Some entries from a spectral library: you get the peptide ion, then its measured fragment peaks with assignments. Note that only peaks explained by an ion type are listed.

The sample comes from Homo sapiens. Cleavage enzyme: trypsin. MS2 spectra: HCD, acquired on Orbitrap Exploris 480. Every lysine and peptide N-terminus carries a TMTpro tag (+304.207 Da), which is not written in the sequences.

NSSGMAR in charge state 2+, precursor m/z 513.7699
[175.119,100] y1
[650.342,33] b4
[158.093,31] y1-NH3
[112.087,20] immonium R-NH3
[229.130,19] y2-NH3
[781.385,10] b5
[753.389,10] a5
[419.258,8] b1
[434.218,7] y4
[360.170,7] y3-NH3
[608.283,6] y6
[521.251,6] y5
[593.324,5] b3
[246.156,5] y2
Match confidence: 99%

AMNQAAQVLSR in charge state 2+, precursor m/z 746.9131
[175.119,100] y1
[305.215,73] intact tag
[348.257,54] a1
[376.252,37] b1
[891.467,26] b6
[158.093,24] y1-NH3
[112.087,23] immonium R-NH3
[1019.528,22] b7
[749.394,20] b4
[744.437,20] y7
[245.125,19] y2-NH3
[986.536,19] y9
[820.431,19] b5
[507.294,18] b2
[621.335,17] b3
[262.151,16] y2
Match confidence: 99%